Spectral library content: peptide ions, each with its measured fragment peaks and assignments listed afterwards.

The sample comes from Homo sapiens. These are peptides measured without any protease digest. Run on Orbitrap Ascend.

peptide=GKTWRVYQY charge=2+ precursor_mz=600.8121
120.081	3	?
129.102	42	?
136.076	28	immonium Y
165.055	3	?
169.097	4	b2-NH3+
173.129	3	?
182.081	10	y1+
186.124	31	b2+
199.072	3	?
201.124	3	?
219.134	20	?
225.135	4	?
227.067	3	?
243.135	4	?
247.109	3	?
287.172	3	b3+
292.129	18	y2-H2O+
293.114	8	y2-NH3+
310.140	4	y2+
428.215	4	?
488.231	5	?
491.175	3	?
492.759	3	?
501.272	4	b8-H2O++
509.274	3	?
509.703	3	?
511.027	3	?
526.727	3	?
527.282	8	?
545.293	8	?
571.300	5	?
573.319	53	?
629.352	7	b5+
640.368	7	?
647.279	8	?
658.379	6	?
676.343	4	?
693.373	3	?
723.397	3	?
728.425	7	b6+
733.380	3	?
777.393	4	?
794.413	5	?
795.427	3	?
810.345	8	?
834.430	10	?
852.442	3	?
863.489	12	a7+
891.484	24	b7+
897.425	4	y6-NH3+
908.512	11	?
914.455	31	y6+
924.386	14	?
940.454	3	?
942.395	6	?
957.480	10	?
997.496	9	y7-H2O+
998.480	24	y7-NH3+
1015.502	100	y7+
1019.542	45	b8+
1052.440	4	?
1070.453	9	?
1165.590	13	?
1182.602	14	?
Confidence in the match: 0.99

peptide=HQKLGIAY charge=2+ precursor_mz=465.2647
110.071	25	immonium H
129.102	1	?
136.076	10	immonium Y
143.118	5	?
147.044	1	?
155.093	3	?
165.055	9	?
182.082	22	y1+
207.113	2	?
216.098	1	?
239.151	2	?
240.135	2	?
249.099	6	b2-NH3+
253.119	17	y2+
263.139	3	?
266.125	12	b2+
370.245	2	internal QKL
394.220	2	b3+
455.334	2	?
483.329	2	?
489.294	7	b4-H2O+
495.222	2	?
507.305	3	b4+
512.356	2	?
522.341	2	?
523.325	3	?
540.351	2	?
550.345	4	?
564.326	6	b5+
566.367	2	?
578.342	4	?
583.393	2	?
590.334	2	?
594.363	1	?
607.369	5	?
611.387	2	?
614.376	3	?
635.364	17	?
638.374	2	?
646.399	3	?
649.415	45	a6+
659.400	3	b6-H2O+
664.404	10	y6+
666.369	3	?
675.431	3	?
677.410	20	b6+
685.415	5	?
689.395	2	?
701.373	7	?
703.424	4	?
720.455	83	a7+
730.433	7	b7-H2O+
748.448	17	b7+
766.461	10	?
774.453	3	?
775.437	6	y7-NH3+
792.463	10	y7+
812.402	2	?
812.479	2	?
829.430	2	?
883.516	5	?
894.484	7	?
911.509	3	?
929.521	100	precursor+
Confidence in the match: 0.99